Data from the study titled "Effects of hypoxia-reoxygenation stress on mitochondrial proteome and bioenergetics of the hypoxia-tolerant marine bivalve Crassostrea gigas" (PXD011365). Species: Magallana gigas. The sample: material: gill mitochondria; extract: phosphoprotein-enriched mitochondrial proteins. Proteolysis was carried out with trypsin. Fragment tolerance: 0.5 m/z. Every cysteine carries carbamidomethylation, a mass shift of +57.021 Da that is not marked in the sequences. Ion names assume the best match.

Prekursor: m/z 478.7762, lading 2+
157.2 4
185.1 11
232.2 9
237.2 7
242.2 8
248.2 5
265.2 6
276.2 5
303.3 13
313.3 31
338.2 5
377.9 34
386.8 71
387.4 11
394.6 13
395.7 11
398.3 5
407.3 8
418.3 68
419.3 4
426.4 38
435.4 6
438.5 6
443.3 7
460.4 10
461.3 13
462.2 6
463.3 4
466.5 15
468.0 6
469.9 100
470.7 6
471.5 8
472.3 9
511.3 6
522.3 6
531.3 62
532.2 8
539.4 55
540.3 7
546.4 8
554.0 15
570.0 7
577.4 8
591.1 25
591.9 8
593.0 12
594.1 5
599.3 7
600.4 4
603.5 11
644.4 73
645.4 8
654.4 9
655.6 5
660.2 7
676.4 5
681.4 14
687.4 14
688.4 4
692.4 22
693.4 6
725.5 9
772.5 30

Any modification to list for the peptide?
No, nothing to report.

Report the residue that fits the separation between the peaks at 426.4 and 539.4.
The gap comes to 113.0. The residue that fits is leucine or isoleucine (L/I), residue mass 113.1.

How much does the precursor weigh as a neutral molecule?
955.538 Da, which is the difference m/z − 1.00728 multiplied by 2.

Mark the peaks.
185.1 b2
232.2 y2
303.3 y3
313.3 b3
386.8 y7(2+)
398.3 a4
418.3 y4
419.3 y4+i
426.4 b4
443.3 y8(2+)
469.9 precursor-H2O(2+)
522.3 b5-NH3
531.3 y5
532.2 y5+i
539.4 b5
540.3 b5+i
644.4 y6
645.4 y6+i
654.4 b6
725.5 b7
772.5 y7

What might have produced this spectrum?
ALQLLDAGR (prob. 90%)